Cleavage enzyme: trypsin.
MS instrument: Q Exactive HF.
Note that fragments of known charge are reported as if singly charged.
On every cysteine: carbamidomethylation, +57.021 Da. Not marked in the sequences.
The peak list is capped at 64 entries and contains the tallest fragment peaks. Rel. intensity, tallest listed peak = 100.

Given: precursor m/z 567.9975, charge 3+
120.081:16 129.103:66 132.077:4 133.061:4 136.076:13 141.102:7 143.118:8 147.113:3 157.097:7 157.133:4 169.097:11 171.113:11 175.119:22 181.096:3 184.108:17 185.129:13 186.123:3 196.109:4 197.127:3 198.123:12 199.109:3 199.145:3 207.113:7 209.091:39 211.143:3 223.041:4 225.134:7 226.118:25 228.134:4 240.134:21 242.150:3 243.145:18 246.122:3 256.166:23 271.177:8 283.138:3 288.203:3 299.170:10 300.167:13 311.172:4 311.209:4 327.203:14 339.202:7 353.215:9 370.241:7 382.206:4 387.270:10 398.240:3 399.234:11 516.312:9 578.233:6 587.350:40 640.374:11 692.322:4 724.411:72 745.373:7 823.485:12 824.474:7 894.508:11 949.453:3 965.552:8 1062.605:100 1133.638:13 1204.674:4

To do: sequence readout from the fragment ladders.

The neutral mass is 1700.971 Da for the 3+ precursor at m/z 567.9975.

For the y series, read from the C-terminus and start from water plus a proton (19.018):
y1 175.119: +156.101 = R
y2 288.203: +113.084 = L/I
y3 387.270: +99.067 = V
y4 516.312: +129.042 = E
y5 587.350: +71.038 = A
y6 724.411: +137.061 = H
y7 823.485: +99.074 = V
y8 894.508: +71.023 = A
y9 965.552: +71.044 = A
y10 1062.605: +97.053 = P
y11 1133.638: +71.033 = A
y12 1204.674: +71.036 = A
Step from the final y ion to the whole peptide (MH+): 497.30 = residues left unassigned

The b ladder begins at 1.007 (a proton) and is read from the N-terminus:
b2 243.145: +242.138 = perhaps E + L/I, or K + N (order unknown)
b3 300.167: +57.022 = G
b4 399.234: +99.067 = V
b(n) 640.374: +241.140 = perhaps L/I + Q (order unknown)

Given the precursor mass, the b ion at 399.234 and the y ion at 1204.674 break bonds that are 99.08 apart: V

From these steps alone: (242.138 Da)GVVAAPAAVHAEVLR. L is written for L/I.

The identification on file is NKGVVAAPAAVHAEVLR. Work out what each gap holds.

NK accounts for the 242.138 gap (calc. 242.138).
Total: 1700.969 Da calculated, 1700.971 Da from the precursor.

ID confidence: almost certain, 99%
Ions assigned: 1062.605 is y_10, 724.411 is y_6, 129.103 is int GV-CO, 587.350 is y_5, 226.118 is b_2-NH3, 256.166 is int GVV, 175.119 is y_1, 240.134 is int AAP, 243.145 is b_2, 327.203 is int GVVA, 300.167 is b_3, 1133.638 is y_11, 823.485 is y_7, 169.097 is int AP, 894.508 is y_8, 171.113 is int VA, 399.234 is b_4, 640.374 is b_7, 387.270 is y_3, 516.312 is y_4, 143.118 is int VA-CO, 271.177 is y_2-NH3, 965.552 is y_9, 141.102 is int AP-CO, 339.202 is int VAAP, 370.241 is y_3-NH3, 225.134 is b_2-H2O, 157.097 is int GV, 311.172 is int AAPA, 1204.674 is y_12, 382.206 is b_4-NH3, 288.203 is y_2, 283.138 is b_3-NH3, 242.150 is int VAA, 199.145 is int VV, 186.123 is int KG